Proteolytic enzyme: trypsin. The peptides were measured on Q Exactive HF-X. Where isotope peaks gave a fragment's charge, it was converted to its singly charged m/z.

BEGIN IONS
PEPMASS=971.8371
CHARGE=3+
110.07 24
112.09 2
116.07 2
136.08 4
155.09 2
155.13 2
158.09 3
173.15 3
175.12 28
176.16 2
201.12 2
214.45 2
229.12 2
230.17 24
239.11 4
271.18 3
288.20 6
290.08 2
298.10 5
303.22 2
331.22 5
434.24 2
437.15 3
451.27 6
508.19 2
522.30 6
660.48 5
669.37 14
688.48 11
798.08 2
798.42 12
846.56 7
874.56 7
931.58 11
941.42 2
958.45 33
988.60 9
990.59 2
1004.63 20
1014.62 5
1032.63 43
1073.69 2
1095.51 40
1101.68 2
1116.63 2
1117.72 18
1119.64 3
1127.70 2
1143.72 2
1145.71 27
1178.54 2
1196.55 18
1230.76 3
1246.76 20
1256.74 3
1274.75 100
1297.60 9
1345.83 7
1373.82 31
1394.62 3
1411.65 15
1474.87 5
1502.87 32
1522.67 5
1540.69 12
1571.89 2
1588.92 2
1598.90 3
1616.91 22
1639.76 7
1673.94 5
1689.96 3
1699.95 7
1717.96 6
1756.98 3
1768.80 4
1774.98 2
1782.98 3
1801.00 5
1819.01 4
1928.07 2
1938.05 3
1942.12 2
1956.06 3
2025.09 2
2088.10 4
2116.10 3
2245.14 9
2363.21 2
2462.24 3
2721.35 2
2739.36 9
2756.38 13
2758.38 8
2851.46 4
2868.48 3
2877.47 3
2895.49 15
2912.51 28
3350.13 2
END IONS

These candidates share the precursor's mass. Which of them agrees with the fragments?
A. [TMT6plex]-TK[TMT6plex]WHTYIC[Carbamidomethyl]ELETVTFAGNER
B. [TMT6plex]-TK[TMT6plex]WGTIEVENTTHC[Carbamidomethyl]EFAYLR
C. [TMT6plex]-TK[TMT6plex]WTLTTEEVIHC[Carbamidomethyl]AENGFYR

Answer: B

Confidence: 0.99
Peak identities:
110.07  immonium H
112.09  immonium R-NH3
136.08  immonium Y
158.09  y1-NH3
175.12  y1
201.12  internal-EV-CO
229.12  internal-EV
230.17  cleaved tag
239.11  internal-TH
271.18  y2-NH3
288.20  y2
290.08  internal-C[Carbamidomethyl]E
298.10  internal-HC[Carbamidomethyl]
303.22  a1
331.22  b1
434.24  y3-NH3
437.15  internal-C[Carbamidomethyl]EF
451.27  y3
508.19  internal-C[Carbamidomethyl]EFA
522.30  y4
660.48  a2
669.37  y5
688.48  b2
798.42  y6
846.56  a3
874.56  b3
931.58  b4
941.42  y7-NH3
958.45  y7
1004.63  a5
1014.62  b5-H2O
1032.63  b5
1095.51  y8
1117.72  a6
1127.70  b6-H2O
1145.71  b6
1178.54  y9-H2O
1196.55  y9
1246.76  a7
1256.74  b7-H2O
1274.75  b7
1297.60  y10
1345.83  a8
1373.82  b8
1394.62  y11-NH3
1411.65  y11
1474.87  a9
1502.87  b9
1522.67  y12-H2O
1540.69  y12
1588.92  a10
1598.90  b10-H2O
1616.91  b10
1639.76  y13
1689.96  a11
1699.95  b11-H2O
1717.96  b11
1768.80  y14
1801.00  b12-H2O
1819.01  b12
1928.07  a13
1938.05  b13-H2O
1956.06  b13
2088.10  a14
2116.10  b14
2245.14  b15